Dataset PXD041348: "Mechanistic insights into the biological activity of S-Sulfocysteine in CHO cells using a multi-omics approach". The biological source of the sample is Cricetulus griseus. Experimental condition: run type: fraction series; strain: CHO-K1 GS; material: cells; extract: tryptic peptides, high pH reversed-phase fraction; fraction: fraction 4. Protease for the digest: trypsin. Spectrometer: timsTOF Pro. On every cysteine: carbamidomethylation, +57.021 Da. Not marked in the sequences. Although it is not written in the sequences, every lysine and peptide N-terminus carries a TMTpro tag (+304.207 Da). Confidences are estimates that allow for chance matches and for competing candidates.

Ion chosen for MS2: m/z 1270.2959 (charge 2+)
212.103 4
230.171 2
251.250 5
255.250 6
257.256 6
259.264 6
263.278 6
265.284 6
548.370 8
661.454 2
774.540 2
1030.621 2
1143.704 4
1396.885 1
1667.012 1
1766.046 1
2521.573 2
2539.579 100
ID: VTIAQGGVLPNIQAVLLPK, probability 90%
Modified residues: only the fixed ones
Theoretical neutral mass: 2538.5758 Da
Mass error: +0.6 ppm
Share of listed intensity explained: 73%
Bonds covered: 5 of 18
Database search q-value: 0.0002
Labelled peaks:
  548.370 y2 +PK
  661.454 y3 +L
  774.540 y4 +L
  1396.885 y10
  1030.621 b8
  1143.704 b9 +L
  1766.046 b15
  2539.579 precursor